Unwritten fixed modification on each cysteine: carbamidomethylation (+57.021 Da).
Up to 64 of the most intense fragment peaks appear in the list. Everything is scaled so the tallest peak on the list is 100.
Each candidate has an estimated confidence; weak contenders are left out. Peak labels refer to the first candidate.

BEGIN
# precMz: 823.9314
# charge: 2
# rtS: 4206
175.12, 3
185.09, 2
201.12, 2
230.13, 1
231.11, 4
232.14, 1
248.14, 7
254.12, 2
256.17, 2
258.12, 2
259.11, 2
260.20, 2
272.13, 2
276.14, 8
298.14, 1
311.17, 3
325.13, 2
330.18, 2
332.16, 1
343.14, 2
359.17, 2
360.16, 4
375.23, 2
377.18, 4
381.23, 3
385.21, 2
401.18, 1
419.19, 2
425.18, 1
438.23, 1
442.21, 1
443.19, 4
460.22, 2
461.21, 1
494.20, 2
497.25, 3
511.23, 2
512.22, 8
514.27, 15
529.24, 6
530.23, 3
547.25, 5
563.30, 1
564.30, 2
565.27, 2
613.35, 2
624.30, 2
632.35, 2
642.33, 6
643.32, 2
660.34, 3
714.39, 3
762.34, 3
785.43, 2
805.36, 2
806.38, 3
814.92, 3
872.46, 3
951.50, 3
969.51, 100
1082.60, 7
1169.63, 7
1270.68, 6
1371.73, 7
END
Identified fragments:
y1: 175.12
y2: 232.14
y5: 514.27
y7: 714.39
y8: 785.43
y9: 872.46
y10: 969.51
y11: 1082.60
y12: 1169.63
y13: 1270.68
y14: 1371.73
b2: 276.14
b3: 377.18
b5: 565.27
y5-NH3: 497.25
y10-H2O: 951.50
b2-H2O: 258.12
b2-NH3: 259.11
b3-H2O: 359.17
b3-NH3: 360.16
b4-H2O: 460.22
b4-NH3: 461.21
b5-H2O: 547.25
b6-H2O: 660.34
a2: 248.14
p-H2O++: 814.92
int(PS): 185.09
int(SI): 201.12
int(SIPS): 385.21
Sequence: QFTTSIPSATVPANGR
P(correct): 0.99
Mods: none | Calculated monoisotopic mass: 1645.8424 Da | Mass error: +3.6 ppm | Bonds covered: 11 of 15 | Measured neutral mass: 1645.848 Da

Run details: Species of origin: Bombyx mori. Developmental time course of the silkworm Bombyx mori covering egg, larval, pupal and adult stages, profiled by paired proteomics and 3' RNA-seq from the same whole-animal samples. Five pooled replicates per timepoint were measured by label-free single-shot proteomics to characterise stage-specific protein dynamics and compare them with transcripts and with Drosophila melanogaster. Conditions of this sample: material: whole animal; time: pupa, day 3 post-pupation; stage: pupa. Digested with trypsin. Recorded with HCD fragmentation (instrument: Orbitrap Exploris 480).